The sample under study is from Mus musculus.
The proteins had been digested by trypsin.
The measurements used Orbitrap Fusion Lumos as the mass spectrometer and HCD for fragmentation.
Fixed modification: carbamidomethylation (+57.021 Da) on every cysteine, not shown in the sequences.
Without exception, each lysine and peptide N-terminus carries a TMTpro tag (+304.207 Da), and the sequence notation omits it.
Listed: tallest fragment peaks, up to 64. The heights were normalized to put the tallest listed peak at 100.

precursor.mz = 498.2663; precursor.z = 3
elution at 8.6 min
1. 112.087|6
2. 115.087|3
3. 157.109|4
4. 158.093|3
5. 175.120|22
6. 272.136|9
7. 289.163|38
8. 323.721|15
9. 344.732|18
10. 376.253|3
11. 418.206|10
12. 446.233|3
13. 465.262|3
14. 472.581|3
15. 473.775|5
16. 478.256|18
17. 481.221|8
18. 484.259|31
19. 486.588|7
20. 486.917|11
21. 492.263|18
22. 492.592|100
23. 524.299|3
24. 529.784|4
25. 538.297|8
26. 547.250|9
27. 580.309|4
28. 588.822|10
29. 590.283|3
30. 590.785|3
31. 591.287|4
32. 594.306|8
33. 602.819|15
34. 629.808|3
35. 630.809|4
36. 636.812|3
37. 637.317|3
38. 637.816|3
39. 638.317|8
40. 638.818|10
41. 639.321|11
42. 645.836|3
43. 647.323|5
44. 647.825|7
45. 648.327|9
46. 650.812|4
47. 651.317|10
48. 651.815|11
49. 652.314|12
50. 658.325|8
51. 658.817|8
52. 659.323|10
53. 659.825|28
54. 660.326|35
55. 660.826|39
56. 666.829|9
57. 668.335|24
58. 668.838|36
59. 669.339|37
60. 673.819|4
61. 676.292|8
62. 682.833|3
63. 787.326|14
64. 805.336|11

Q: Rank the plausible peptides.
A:
1. ARREEEENR (confident, 99%)

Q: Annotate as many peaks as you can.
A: 112.087 Imm-R-NH3; 157.109 y1-H2O; 158.093 y1-NH3; 175.120 y1; 272.136 y2-NH3; 289.163 y2; 344.732 b3²⁺; 376.253 b1; 418.206 y3; 465.262 b5-NH3²⁺; 473.775 b5²⁺; 481.221 y7²⁺; 492.263 prec-H2O³⁺; 492.592 prec-NH3³⁺; 529.784 b6-NH3²⁺; 538.297 b6²⁺; 547.250 y4; 594.306 b7-NH3²⁺; 602.819 b7²⁺; 676.292 y5; 787.326 y6-H2O; 805.336 y6

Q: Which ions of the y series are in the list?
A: y1, y2, y3, y4, y5, y6 and y7.